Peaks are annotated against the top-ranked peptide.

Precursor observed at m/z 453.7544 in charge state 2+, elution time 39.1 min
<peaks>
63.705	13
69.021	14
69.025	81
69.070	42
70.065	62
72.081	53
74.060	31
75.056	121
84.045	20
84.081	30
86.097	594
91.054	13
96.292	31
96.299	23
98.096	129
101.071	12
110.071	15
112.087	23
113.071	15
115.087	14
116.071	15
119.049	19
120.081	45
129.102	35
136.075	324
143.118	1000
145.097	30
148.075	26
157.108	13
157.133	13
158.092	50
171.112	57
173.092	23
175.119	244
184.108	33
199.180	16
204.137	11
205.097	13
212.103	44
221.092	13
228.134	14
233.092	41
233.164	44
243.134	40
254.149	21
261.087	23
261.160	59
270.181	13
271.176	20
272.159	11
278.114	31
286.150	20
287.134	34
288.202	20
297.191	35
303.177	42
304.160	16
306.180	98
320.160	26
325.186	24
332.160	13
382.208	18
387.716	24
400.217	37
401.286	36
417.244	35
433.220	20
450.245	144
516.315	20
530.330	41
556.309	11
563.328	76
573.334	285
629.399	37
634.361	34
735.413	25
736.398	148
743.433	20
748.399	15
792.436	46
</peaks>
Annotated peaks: {"Imm-V": 72.081, "Imm-E-H2O": 84.045, "Imm-L/I": 86.097, "Imm-R-NH3": 112.087, "Imm-Y": 136.075, "y1-H2O": 157.108, "y1-NH3": 158.092, "y1": 175.119, "b2-NH3": 261.087, "y2-NH3": 271.176, "b2": 278.114, "y2": 288.202, "y3": 401.286, "y4": 530.330, "y5": 629.399, "y6": 743.433}
Assignment: YNVELIR (99%)
Mods: none
Bond coverage: 6 of 6
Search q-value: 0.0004
Residues whose order the peaks leave open: none
Apparently also in the isolation window: IGTAIFGAR, charge 2, m/z 453.26; its peaks: b2 171.112, b3 272.159, y3 303.177, y4 450.245, y5 563.328, y7 735.413, y8 792.436

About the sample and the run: The sample was obtained from Escherichia coli. Peptides were produced with trypsin as the protease. Fragment spectra were generated by HCD and measured on Q Exactive.